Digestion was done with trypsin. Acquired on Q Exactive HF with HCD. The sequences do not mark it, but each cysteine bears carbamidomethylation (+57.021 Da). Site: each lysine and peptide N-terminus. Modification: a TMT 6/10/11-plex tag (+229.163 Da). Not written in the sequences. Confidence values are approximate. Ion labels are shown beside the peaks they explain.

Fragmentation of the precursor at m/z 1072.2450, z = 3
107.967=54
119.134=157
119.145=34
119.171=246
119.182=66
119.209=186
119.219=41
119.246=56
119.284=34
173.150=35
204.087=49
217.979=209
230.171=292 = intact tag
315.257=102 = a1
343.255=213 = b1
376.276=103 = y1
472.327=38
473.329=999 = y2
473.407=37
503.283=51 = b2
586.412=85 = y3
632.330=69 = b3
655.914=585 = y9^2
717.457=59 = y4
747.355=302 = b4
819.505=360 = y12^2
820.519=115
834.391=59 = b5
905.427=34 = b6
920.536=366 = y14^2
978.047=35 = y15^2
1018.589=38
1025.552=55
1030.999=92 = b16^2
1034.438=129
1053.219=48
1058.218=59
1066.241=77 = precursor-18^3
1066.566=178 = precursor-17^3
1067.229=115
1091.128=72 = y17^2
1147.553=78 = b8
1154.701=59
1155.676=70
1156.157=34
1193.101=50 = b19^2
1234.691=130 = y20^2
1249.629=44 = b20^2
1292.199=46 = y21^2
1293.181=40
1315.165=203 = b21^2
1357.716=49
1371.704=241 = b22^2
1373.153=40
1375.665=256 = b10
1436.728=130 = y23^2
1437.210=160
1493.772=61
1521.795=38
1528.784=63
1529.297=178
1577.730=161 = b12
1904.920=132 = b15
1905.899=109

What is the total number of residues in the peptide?
24 residues in total.

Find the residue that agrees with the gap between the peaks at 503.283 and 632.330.
The interval measures 129.047 and matches glutamate (E), residue mass 129.043.

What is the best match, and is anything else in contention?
{"ICEDSAEILDSDVLDRPLNIMIPK": 0.99}

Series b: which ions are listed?
b1, b2, b3, b4, b5, b6, b8, b10, b12, b15, b16, b19, b20, b21 and b22.

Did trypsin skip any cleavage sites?
It has none.

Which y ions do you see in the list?
y1, y2, y3, y4, y9, y12, y14, y15, y17, y20, y21 and y23.

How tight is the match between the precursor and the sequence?
The deviation from the calculated m/z of 1072.2416 is +3.1 ppm.